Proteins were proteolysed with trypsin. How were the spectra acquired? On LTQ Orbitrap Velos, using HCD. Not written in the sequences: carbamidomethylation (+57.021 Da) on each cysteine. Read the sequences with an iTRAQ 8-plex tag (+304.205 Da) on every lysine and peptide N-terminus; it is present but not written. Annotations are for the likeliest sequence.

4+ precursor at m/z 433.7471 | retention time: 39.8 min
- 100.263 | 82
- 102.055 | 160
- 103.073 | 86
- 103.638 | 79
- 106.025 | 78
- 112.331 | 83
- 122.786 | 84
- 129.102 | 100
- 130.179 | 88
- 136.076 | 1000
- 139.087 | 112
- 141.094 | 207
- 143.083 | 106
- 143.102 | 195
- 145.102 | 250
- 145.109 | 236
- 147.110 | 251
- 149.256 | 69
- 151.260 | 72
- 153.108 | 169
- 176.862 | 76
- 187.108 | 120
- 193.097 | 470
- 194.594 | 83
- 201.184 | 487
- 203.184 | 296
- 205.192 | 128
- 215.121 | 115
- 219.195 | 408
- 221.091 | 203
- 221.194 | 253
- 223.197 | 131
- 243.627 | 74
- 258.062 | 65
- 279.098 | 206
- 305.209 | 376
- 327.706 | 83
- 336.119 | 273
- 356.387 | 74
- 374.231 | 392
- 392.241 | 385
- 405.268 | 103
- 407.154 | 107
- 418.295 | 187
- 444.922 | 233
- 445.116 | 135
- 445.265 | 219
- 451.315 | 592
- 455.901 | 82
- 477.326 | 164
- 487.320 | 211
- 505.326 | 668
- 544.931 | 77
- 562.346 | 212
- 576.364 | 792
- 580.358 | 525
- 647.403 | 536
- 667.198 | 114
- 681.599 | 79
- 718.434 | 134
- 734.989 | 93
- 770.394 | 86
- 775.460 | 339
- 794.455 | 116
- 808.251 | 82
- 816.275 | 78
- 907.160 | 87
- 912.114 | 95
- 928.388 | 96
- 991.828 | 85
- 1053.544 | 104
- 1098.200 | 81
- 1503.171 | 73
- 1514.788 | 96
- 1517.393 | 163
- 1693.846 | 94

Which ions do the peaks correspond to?
| m/z | ion |
|---|---|
| 451.315 | y1 +K |
| 580.358 | y2 +E |
| 794.455 | y4 +DV |
| 392.241 | b1 +S |
| 505.326 | b2 +L |
| 576.364 | b3 +A |
| 647.403 | b4 +A |
| 718.434 | b5 +A |
| 775.460 | b6 +G |
| 1053.544 | b8 +YD |
| 562.346 | y2-H2O |
| 487.320 | b2-H2O |
| 477.326 | a2 |
| 336.119 | int. GYD |
| 407.154 | int. AGYD |
| 102.055 | Imm-E |
| 136.076 | Imm-Y |
| 305.209 | cleaved tag |

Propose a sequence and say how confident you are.
SLAAAGYDVEK (almost certain)

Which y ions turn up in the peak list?
y1, y2 and y4.

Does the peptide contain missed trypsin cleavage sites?
Zero missed sites.

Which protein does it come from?
Histone H1.1 (H1-1, D4A3K5, Rattus norvegicus), residues 67 to 77.

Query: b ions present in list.
b1, b2, b3, b4, b5, b6 and b8.